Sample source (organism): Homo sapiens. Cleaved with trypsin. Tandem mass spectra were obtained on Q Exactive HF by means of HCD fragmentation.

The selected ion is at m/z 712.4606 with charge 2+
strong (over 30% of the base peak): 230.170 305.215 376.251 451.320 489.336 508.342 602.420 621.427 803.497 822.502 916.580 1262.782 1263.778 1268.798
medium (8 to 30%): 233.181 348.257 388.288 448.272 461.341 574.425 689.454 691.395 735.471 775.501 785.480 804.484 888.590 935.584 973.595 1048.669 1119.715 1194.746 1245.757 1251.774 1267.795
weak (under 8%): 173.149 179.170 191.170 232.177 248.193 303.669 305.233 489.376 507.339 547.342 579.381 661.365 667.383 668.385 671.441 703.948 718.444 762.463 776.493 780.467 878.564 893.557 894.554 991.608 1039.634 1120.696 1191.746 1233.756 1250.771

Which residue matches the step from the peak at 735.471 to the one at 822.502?
Gap of 87.031 observed, consistent with residue mass 87.032 for serine (S).

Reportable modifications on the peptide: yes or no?
The answer is yes: a TMTpro tag on the N-terminus and a TMTpro tag on K8.

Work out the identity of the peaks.
b2 = 489.336; b1 = 376.251; y2 = 508.342; b3 = 602.420; y5 = 822.502; y1 = 451.320; b5 = 803.497; y3 = 621.427; whole tag = 305.215; b6 = 916.580; b4 = 689.454; y6 = 935.584; y5-H2O = 804.484; a1 = 348.257; y7 = 1048.669; y4 = 735.471; b5-H2O = 785.480; b7 = 973.595; a6 = 888.590; a3 = 574.425; a2 = 461.341; a5 = 775.501; p-NH3^2 = 703.948; b4-H2O = 671.441; y4-NH3 = 718.444

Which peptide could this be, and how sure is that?
[TMTpro]-ALISNLGK[TMTpro] - 99%

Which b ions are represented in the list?
b1, b2, b3, b4, b5, b6 and b7.

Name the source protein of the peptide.
Host cell factor 1 (HCFC1, P51610), residues 675 to 682.

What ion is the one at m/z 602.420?
At m/z 602.420 the ion is b3, which denotes the first 3 residues (ALI), charge 1+.

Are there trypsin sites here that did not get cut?
Count: 0.